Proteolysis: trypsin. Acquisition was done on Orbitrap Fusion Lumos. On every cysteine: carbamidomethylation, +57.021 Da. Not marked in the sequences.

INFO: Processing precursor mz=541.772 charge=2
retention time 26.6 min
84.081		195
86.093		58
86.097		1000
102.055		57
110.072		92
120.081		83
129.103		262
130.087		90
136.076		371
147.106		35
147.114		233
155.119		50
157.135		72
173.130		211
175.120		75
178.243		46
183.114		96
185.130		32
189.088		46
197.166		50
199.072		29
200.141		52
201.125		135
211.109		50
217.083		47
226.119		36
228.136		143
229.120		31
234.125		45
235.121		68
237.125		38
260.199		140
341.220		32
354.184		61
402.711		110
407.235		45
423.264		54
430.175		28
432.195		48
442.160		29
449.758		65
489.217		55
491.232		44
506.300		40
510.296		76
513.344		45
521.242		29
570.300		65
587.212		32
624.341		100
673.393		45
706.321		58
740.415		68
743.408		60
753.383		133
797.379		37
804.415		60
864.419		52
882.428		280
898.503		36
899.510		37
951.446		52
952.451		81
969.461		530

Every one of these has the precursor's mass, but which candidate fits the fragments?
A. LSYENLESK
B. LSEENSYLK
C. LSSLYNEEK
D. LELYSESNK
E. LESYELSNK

B fits best.

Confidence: confident, 99%
Identified fragments: 84.081 [imm K-NH3]; 86.097 [imm L/I]; 102.055 [imm E]; 129.103 [y1-H2O]; 130.087 [y1-NH3]; 136.076 [imm Y]; 147.114 [y1]; 173.130 [a2]; 183.114 [b2-H2O]; 189.088 [SE-CO internal]; 199.072 [SE-H2O internal]; 201.125 [b2]; 217.083 [SE internal]; 260.199 [y2]; 423.264 [y3]; 510.296 [y4]; 624.341 [y5]; 753.383 [y6]; 864.419 [y7-H2O]; 882.428 [y7]; 951.446 [y8-H2O]; 969.461 [y8]